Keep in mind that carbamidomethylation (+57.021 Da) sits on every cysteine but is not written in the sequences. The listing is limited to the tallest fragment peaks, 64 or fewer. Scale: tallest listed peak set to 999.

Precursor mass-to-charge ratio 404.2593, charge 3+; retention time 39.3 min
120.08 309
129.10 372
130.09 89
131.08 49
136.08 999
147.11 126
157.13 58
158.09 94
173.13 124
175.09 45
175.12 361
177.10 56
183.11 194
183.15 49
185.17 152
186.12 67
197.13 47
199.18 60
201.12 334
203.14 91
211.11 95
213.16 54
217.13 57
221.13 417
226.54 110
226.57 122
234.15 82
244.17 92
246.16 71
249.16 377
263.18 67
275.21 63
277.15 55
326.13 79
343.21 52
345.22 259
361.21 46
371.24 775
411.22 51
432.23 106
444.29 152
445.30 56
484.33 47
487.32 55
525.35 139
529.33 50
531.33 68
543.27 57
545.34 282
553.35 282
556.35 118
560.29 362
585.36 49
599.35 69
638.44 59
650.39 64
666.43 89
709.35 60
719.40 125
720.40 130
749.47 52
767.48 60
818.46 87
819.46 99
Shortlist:
1) VSRPIITVVAR	low
2) VSRPLITVVAR	low
I/L variants: identical fragment masses.
Neutral mass: 1209.756 Da
Marked peaks (best match):
120.08 309 ?
129.10 372 ?
130.09 89 ?
131.08 49 ?
136.08 999 ?
147.11 126 ?
157.13 58 ?
158.09 94 y1-17
173.13 124 ?
175.09 45 ?
175.12 361 y1
177.10 56 ?
183.11 194 ?
183.15 49 ?
185.17 152 ?
186.12 67 ?
197.13 47 ?
199.18 60 ?
201.12 334 ?
203.14 91 ?
211.11 95 ?
213.16 54 ?
217.13 57 ?
221.13 417 ?
226.54 110 ?
226.57 122 ?
234.15 82 ?
244.17 92 ?
246.16 71 y2
249.16 377 ?
263.18 67 ?
275.21 63 ?
277.15 55 ?
326.13 79 ?
343.21 52 b3
345.22 259 y3
361.21 46 ?
371.24 775 y10(3+)
411.22 51 ?
432.23 106 ?
444.29 152 y4
445.30 56 ?
484.33 47 ?
487.32 55 ?
525.35 139 a5
529.33 50 ?
531.33 68 ?
543.27 57 ?
545.34 282 y5
553.35 282 b5
556.35 118 y10(2+)
560.29 362 ?
585.36 49 ?
599.35 69 ?
638.44 59 a6
650.39 64 ?
666.43 89 b6
709.35 60 ?
719.40 125 ?
720.40 130 ?
749.47 52 b7-18
767.48 60 b7
818.46 87 ?
819.46 99 ?

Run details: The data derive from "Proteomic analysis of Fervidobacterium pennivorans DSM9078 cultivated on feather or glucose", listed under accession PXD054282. The biological material was derived from Fervidobacterium pennivorans DSM 9078. The digest was prepared with trypsin. Run on Orbitrap Exploris 480.